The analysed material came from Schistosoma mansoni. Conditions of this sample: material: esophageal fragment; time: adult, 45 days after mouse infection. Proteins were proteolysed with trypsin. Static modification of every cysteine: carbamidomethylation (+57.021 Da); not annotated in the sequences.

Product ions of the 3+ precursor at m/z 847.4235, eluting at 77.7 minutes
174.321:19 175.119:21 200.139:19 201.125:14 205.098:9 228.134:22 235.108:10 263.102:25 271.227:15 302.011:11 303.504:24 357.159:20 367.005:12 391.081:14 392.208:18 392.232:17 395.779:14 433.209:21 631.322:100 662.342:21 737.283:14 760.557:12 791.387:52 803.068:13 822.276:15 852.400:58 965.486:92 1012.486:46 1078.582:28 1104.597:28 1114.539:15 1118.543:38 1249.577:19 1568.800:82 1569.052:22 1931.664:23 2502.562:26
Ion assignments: 175.119 is y(1) | 200.139 is a(2) | 228.134 is b(2) | 662.342 is y(6) | 791.387 is y(7) | 852.400 is b(7) | 965.486 is b(8) | 1078.582 is b(9) | 1118.543 is y(10) | 1249.577 is y(11)
Putative peptide: NILHEMNIINVMNNVESTALDR
Estimated confidence: good, 90%
Not ruled out: -
Calculated mass: 2539.2523 Da
Error: -1.4 ppm
Intensity explained: 37%
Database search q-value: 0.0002
Order not shown by the fragments: N1-I2, L3-N7, N10-V11, N13-V15, S17-D21